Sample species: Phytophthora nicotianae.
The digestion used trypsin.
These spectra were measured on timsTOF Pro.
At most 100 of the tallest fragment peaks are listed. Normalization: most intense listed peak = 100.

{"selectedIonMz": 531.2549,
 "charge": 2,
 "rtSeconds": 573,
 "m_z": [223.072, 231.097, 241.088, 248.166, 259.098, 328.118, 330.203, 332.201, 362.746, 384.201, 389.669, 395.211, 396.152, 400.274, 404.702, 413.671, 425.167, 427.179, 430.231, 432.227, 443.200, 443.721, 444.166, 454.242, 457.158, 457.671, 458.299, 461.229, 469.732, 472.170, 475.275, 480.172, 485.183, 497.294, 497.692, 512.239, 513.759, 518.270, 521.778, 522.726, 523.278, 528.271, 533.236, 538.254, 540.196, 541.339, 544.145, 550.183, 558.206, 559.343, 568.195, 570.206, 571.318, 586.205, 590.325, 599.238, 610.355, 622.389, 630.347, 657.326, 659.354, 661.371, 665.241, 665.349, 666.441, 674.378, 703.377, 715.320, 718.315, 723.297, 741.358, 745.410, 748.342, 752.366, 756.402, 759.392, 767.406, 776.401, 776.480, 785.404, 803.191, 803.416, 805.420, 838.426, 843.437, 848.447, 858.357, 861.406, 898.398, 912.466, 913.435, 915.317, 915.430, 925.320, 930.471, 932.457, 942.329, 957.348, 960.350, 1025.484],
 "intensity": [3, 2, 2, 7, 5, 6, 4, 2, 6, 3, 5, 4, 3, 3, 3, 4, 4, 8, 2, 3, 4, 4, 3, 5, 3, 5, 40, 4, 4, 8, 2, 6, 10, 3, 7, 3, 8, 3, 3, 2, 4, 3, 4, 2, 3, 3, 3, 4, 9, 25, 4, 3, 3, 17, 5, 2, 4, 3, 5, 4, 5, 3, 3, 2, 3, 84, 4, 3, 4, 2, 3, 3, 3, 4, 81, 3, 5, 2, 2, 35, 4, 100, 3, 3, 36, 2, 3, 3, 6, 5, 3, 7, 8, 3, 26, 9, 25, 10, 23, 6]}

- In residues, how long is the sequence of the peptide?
  The peptide is 9 residues long.

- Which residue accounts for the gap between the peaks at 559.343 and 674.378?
  Between the peaks lies a gap of 115.035, matching aspartate (D), for which the residue mass is 115.027.

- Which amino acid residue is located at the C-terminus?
  That is lysine (K).

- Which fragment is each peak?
  803.416 (y7), 674.378 (y6), 458.299 (y4), 785.404 (y7-H2O), 559.343 (y5), 586.205 (b5-H2O), 932.457 (y8), 915.430 (y8-NH3), 541.339 (y5-H2O), 231.097 (a2)

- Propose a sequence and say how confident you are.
  1. EEEDTPLTK | 99%

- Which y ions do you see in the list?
  y4, y5, y6, y7 and y8.

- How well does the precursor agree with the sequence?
  Compared with the calculated m/z (531.2535), the error amounts to +2.6 ppm.

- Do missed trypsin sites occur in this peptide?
  Missed sites: 0.